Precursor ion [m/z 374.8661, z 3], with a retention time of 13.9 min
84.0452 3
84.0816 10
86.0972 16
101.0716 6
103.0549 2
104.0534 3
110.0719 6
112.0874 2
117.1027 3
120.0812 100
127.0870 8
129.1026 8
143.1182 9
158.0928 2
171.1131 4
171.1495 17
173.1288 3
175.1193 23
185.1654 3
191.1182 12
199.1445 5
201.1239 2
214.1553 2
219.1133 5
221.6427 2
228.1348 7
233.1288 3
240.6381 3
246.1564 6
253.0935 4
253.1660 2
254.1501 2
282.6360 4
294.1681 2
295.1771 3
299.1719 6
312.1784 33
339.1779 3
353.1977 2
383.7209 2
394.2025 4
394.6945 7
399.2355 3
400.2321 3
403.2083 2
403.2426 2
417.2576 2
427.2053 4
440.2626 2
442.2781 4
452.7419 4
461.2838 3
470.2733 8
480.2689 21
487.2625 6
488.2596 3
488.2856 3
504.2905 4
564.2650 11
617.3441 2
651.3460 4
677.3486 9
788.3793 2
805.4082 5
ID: FAVQIHDHR (confident)
Explained intensity: 65%
Bond coverage: 8 of 8
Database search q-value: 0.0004
Protein match: Archease domain-containing protein (NITINOP_0748, A0A0S4KTR4)
Species: Candidatus Nitrospira
Annotation:
  84.0452 imm. Q-NH3
  86.0972 imm. L/I
  101.0716 imm. Q
  110.0719 imm. H
  112.0874 imm. R-NH3
  120.0812 imm. F
  143.1182 int. AV-CO
  158.0928 y1-NH3
  171.1131 int. AV
  175.1193 y1
  191.1182 a2
  219.1133 b2
  228.1348 int. VQ
  253.0935 int. HD
  282.6360 y4++
  294.1681 y2-H2O
  299.1719 int. AVQ
  312.1784 y2
  339.1779 y5++
  394.2025 y6-H2O++
  394.6945 y6-NH3++
  403.2083 y6++
  427.2053 y3
  452.7419 y7++
  488.2596 y8++
  564.2650 y4
  677.3486 y5
  788.3793 y6-NH3
  805.4082 y6

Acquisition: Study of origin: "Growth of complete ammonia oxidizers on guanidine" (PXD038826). The sample was prepared from Candidatus Nitrospira inopinata. Peptides were generated by digestion with trypsin. Mass spectrometer Q Exactive HF, fragmentation HCD.